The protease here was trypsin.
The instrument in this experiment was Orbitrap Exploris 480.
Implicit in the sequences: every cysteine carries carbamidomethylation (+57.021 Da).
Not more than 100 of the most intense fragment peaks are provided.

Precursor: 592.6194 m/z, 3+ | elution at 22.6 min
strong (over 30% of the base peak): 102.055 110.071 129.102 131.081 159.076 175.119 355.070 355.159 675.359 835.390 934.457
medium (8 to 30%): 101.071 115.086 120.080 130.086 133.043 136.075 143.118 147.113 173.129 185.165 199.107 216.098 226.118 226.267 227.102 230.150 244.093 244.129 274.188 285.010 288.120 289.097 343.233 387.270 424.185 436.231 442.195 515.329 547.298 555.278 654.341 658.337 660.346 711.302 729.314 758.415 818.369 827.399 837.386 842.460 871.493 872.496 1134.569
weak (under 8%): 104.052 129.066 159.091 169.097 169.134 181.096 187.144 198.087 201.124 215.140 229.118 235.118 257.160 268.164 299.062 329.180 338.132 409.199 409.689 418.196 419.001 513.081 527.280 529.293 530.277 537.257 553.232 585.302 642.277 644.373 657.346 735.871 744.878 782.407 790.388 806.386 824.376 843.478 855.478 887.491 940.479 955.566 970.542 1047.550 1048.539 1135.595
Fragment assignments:
175.119: y1 +R
274.188: y2 +V
387.270: y3 +L
547.298: y4 +C
675.359: y5 +Q
835.390: y6 +C
418.196: y6++
934.457: y7 +V
1047.550: y8 +L
1134.569: y9 +S
744.878: y12++ +PEQ
159.076: b2 +SA
288.120: b3 +E
642.277: b6 +PEQ
729.314: b7 +S
257.160: y2-NH3
529.293: y4-H2O
530.277: y4-NH3
658.337: y5-NH3
818.369: y6-NH3
409.689: y6-NH3++
735.871: y12-H2O++
711.302: b7-H2O
824.376: b8-H2O
131.081: a2
329.180: internal QSL
355.159: internal PEQ
442.195: internal PEQS
555.278: internal PEQSL
654.341: internal PEQSLV
101.071: imm. Q
102.055: imm. E
133.043: imm. C(cam)
Proposed peptide: SAEPEQSLVCQCLVR
Est. probability: 0.99
Other contenders: none in contention
Modifications: only the fixed ones
Formula: C72H122N22O26S2
Monoisotopic mass: 1774.8342 Da
Explained intensity: 49%
Bonds covered: 11 of 14
Specificity: one end was not made by the enzyme
Residues the ladder does not order: S1-A2, P4-Q6